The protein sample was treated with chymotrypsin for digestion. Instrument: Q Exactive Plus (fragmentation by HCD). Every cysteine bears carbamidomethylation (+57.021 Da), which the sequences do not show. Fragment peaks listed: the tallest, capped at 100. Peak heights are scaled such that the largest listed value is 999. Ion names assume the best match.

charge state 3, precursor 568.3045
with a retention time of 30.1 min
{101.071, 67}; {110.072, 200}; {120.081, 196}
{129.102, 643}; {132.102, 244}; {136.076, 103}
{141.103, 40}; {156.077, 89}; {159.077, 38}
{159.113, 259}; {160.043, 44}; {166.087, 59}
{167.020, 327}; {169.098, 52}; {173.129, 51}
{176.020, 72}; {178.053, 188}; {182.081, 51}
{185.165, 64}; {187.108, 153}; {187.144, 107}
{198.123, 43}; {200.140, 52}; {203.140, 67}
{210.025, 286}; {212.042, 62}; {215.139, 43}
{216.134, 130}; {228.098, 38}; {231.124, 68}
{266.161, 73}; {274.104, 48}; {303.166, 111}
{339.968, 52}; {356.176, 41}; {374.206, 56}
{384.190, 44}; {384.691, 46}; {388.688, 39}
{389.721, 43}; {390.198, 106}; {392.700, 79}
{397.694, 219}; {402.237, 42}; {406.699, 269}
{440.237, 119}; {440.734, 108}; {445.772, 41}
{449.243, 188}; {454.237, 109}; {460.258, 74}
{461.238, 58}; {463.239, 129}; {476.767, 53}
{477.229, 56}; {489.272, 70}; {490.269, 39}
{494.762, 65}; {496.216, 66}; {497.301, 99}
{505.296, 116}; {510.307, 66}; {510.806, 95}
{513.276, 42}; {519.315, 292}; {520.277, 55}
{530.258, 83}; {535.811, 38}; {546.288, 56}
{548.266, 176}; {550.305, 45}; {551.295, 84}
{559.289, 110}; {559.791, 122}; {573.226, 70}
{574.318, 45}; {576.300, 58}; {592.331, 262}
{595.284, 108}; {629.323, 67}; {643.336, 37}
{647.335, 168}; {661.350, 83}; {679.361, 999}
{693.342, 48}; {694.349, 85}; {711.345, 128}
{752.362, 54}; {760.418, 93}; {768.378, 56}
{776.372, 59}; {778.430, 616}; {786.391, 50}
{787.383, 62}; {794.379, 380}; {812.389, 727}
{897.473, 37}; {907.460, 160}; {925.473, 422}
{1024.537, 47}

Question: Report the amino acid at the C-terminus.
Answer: Leucine or isoleucine [L/I].

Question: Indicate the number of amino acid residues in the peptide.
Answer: Number of residues: 17.

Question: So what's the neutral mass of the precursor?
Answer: 1701.892 Da, from (m/z − 1.00728) × 3.

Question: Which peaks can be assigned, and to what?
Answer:
ion	m/z
imm H	110.072
y1	132.102
int TG	159.077
int VS-CO	159.113
int VS-H2O	169.098
int VS	187.108
int TI-CO	187.144
int SK-H2O	198.123
y2	203.140
int TI	215.139
int SK	216.134
b2	266.161
int TGD	274.104
int SSK	303.166
b7++	356.176
int KSSA	374.206
y8++	389.721
int SSKS	390.198
b8-H2O++	397.694
int VSSK	402.237
b8++	406.699
b9-H2O++	454.237
b9++	463.239
y5	505.296
y6-H2O	574.318
y6	592.331
y7-H2O	661.350
y7	679.361
b7	711.345
y8-H2O	760.418
y8	778.430
b8-H2O	794.379
b8	812.389
a9	897.473
b9-H2O	907.460
b9	925.473
b10	1024.537

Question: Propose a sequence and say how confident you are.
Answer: KHTATGDTIVSSKSSAL
P(correct): 99%